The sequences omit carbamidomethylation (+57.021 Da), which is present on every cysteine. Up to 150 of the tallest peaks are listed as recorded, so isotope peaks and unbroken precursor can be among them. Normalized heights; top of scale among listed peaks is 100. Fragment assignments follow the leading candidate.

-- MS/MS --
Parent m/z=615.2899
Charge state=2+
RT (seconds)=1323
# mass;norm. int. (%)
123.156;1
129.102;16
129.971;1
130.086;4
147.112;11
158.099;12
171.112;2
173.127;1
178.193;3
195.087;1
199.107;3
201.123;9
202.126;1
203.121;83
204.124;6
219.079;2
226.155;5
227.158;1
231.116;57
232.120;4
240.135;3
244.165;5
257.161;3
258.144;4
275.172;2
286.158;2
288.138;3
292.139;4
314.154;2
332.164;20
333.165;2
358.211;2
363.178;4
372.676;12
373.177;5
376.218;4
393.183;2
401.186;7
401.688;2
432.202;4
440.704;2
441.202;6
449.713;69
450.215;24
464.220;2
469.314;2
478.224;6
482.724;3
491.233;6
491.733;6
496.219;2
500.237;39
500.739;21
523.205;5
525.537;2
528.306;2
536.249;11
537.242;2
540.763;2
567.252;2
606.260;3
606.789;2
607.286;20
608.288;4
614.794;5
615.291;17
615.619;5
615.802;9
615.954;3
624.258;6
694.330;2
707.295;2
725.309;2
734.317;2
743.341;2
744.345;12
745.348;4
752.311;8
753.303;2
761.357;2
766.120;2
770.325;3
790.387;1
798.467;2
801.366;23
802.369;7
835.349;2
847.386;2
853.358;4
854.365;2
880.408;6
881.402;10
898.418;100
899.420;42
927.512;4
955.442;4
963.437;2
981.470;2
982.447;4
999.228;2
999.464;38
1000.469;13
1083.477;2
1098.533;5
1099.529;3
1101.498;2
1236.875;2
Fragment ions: 147.112 y1 +K, 275.172 y2 +Q, 376.218 y3 +T, 536.249 y4 +C, 607.286 y5 +A, 744.345 y6 +H, 372.676 y6^2+, 801.366 y7 +G, 401.186 y7^2+, 898.418 y8 +P, 449.713 y8^2+, 999.464 y9 +T, 500.237 y9^2+, 1098.533 y10 +V, 231.116 b2 +MV, 332.164 b3 +T, 694.330 b7, 1083.477 b10 +CTQ, 129.102 y1-H2O, 130.086 y1-NH3, 257.161 y2-H2O, 258.144 y2-NH3, 358.211 y3-H2O, 880.408 y8-H2O, 440.704 y8-H2O^2+, 441.202 y8-NH3^2+, 982.447 y9-NH3, 491.233 y9-H2O^2+, 540.763 y10-H2O^2+, 314.154 b3-H2O, 203.121 a2, 615.291 p^2+, 171.112 internal TP-CO, 173.127 internal VT-CO, 195.087 internal GH, 199.107 internal TP, 201.123 internal VT, 292.139 internal PGH, 363.178 internal PGHA, 523.205 internal PGHAC, 624.258 internal PGHACT, 202.126 internal VT iso1, 204.124 a2 iso1, 232.120 b2 iso1, 333.165 b3 iso1, 373.177 y6^2+ iso1, 401.688 y7^2+ iso1, 450.215 y8^2+ iso1, 491.733 y9-H2O^2+ iso1, 500.739 y9^2+ iso1, 608.288 y5 iso1, 745.348 y6 iso1, 802.369 y7 iso1, 899.420 y8 iso1, 1000.469 y9 iso1, 1099.529 y10 iso1
Call: MVTPGHACTQK
P(correct): 0.99
Alternative assignments: none
Mods: only the fixed ones | Formula: C50H84N16O16S2 | Precursor mass error: -3.3 ppm | Intensity explained: 83% | Cleavages seen: 10 of 10 | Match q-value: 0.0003 | Source protein: Fructose-bisphosphate aldolase A (ALDOA, P04075) | Protein's organism: Homo sapiens | Measured neutral mass: 1228.565 Da | Cleavage: one end was not made by the enzyme

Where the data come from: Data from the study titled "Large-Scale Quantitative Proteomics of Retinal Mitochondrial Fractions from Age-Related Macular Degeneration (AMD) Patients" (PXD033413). The sample is from Homo sapiens. Experimental condition: material: retinal pigment epithelium, organelle-enriched fraction; clinical group: early AMD (Minnesota Grading System stage 2). Proteolysis was carried out with trypsin. What were the spectra measured on? Orbitrap Fusion Lumos.